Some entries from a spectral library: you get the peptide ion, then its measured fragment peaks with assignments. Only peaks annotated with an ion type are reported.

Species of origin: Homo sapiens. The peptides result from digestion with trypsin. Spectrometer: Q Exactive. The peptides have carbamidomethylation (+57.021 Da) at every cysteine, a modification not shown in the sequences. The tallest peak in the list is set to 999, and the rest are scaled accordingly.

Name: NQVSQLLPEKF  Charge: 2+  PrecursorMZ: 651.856
(1060.606 495) y9
(961.535 628) y8
(857.475 78) y7-NH3
(746.450 79) y6
(670.355 82) b6
(633.362 223) y5
(520.277 999) y4
(502.268 72) y4-H2O
(428.251 57) int VSQL
(355.198 227) int PEK
(342.177 106) b3
(329.182 78) int SQL
(294.181 170) y2
(243.109 197) b2
(227.103 67) int PE
(226.082 92) b2-NH3
Chance of being right: 0.99

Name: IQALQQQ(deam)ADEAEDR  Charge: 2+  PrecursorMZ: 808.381
(1485.650 57) y13-NH3
(1374.615 999) y12
(1357.586 72) y12-NH3
(1303.579 453) y11
(1286.551 28) y11-NH3
(1190.495 522) y10
(1173.459 114) y10-NH3
(1172.476 331) y10-H2O
(1062.435 364) y9
(1045.411 199) y9-NH3
(1044.426 91) y9-H2O
(934.377 243) y8
(916.368 36) y8-H2O
(805.334 194) y7
(742.835 41) y13-H2O++
(734.295 77) y6
(619.269 105) y5
(601.259 14) y5-H2O
(586.744 20) y10-H2O++
(490.226 42) y4
(426.272 15) b4
(419.189 12) y3
(313.188 93) b3
(290.147 14) y2
(242.150 56) b2
(175.119 13) y1
Chance of being right: 0.99